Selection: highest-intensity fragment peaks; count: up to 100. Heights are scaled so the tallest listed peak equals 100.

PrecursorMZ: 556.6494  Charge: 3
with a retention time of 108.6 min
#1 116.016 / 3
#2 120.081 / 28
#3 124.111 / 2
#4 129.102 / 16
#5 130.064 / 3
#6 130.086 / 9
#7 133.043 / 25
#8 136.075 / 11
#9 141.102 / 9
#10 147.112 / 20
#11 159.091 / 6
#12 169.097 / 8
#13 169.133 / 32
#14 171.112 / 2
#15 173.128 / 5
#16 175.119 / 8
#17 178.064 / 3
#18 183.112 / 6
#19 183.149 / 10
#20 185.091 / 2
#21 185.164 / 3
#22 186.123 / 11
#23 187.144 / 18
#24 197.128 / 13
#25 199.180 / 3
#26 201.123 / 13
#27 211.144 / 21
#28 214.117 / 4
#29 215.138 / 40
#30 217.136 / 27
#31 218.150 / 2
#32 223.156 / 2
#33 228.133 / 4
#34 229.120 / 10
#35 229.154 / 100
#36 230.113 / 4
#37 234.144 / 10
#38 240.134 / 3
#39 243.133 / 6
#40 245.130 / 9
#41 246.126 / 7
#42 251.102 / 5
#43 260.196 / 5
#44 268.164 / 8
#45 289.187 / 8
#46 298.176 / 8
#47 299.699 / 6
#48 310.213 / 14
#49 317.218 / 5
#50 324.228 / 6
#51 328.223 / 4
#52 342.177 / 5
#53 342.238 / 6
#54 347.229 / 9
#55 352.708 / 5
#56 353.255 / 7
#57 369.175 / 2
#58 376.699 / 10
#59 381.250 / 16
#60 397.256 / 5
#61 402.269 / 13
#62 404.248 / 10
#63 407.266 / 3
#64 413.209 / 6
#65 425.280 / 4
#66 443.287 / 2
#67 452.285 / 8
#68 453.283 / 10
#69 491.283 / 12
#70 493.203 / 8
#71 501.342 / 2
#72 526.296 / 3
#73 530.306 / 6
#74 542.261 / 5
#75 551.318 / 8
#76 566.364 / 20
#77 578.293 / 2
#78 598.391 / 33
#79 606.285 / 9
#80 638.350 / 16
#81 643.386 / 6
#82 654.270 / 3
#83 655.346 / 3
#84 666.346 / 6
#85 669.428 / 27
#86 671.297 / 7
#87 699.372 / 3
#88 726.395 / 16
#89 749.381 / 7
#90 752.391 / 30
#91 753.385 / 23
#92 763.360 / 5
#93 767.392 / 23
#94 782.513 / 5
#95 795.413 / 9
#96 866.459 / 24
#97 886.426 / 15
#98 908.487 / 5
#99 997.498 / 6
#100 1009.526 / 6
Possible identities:
  (cam)-KPIGLC(cam)C(cam)IAPVLAAK | 60%
  K(cam)PIGLC(cam)C(cam)IAPVLAAK | 30%
Protein's organism: Mus musculus
Neutral mass: 1666.926 Da
Identified fragments for the leading candidate: y1 at 147.112, y2 at 218.150, y3 at 289.187, y4 at 402.269, y5 at 501.342, y6 at 598.391, y6(2+) at 299.699, y7 at 669.428, y8 at 782.513, b1 at 186.123, b4 at 453.283, b5 at 566.364, b6 at 726.395, b7 at 886.426, y1-18 at 129.102, y1-17 at 130.086, y2-17 at 201.123, immonium C(cam) at 133.043

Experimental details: Species of origin: Mus musculus. Recorded for this sample: genotype: wild type. Digestion of the proteins employed trypsin. Instrument and fragmentation method: Q Exactive Plus, HCD.